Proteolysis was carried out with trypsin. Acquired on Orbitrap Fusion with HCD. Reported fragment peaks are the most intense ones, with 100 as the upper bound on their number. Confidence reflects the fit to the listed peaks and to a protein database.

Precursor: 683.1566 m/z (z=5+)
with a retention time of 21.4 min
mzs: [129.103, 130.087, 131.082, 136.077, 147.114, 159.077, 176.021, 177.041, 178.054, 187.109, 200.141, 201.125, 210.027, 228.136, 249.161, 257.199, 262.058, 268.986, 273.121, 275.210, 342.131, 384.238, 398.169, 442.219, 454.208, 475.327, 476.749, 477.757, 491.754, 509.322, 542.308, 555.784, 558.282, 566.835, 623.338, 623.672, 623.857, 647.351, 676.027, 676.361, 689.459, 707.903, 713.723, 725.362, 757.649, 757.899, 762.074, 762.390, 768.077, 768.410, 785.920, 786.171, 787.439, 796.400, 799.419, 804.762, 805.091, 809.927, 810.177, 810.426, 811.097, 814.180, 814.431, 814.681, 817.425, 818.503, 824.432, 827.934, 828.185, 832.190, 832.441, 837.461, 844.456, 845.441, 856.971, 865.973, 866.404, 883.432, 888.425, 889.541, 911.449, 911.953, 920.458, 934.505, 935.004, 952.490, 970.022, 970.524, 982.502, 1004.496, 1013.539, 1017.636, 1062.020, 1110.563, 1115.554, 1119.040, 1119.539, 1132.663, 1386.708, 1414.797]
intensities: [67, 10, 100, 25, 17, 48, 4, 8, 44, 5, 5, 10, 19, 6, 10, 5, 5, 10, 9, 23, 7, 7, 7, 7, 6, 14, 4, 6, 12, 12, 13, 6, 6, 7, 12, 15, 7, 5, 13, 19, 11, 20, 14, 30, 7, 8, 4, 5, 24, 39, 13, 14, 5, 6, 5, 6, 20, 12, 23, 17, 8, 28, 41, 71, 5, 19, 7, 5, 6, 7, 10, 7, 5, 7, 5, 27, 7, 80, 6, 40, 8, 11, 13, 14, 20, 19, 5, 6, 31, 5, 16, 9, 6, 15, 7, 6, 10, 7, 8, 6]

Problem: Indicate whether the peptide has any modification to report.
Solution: Modifications to report: none.

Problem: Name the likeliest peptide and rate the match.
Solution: SANLRPEDVQYISAHGTGTPANDKAETISIKK (prob. 0.99)

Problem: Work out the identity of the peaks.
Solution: y1 at 147.11; y2 at 275.21; y4 at 475.33; y6 at 689.46; y7 at 818.50; y8 at 889.54; y9 at 1017.64; y9++ at 509.32; y10 at 1132.66; y10++ at 566.84; y11++ at 623.86; y13 at 1414.80; y13++ at 707.90; y16++ at 837.46; y17++ at 865.97; y18++ at 934.51; y18+++ at 623.34; y19++ at 970.02; y20++ at 1013.54; y20+++ at 676.03; y21+++ at 713.72; y22+++ at 768.08; b2 at 159.08; b3 at 273.12; b5 at 542.31; b7 at 768.41; b8 at 883.43; b8++ at 442.22; b9 at 982.50; b9++ at 491.75; b10 at 1110.56; b10++ at 555.78; b12 at 1386.71; b17++ at 920.46; y1-H2O at 129.10; y1-NH3 at 130.09; y2-H2O at 257.20; y17-H2O++ at 856.97; b8-NH3 at 866.40; b17-H2O++ at 911.45; b17-NH3++ at 911.95; a2 at 131.08; int KA at 200.14; int IS at 201.13; int NL at 228.14; int PED at 342.13; int NLR at 384.24; int PAND at 398.17; imm. Y at 136.08; y18+++ isotope at 623.67; y20+++ isotope at 676.36; y18++ isotope at 935.00; y19++ isotope at 970.52

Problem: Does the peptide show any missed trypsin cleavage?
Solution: The enzyme failed to cut after K24 and K31, giving a count of 2.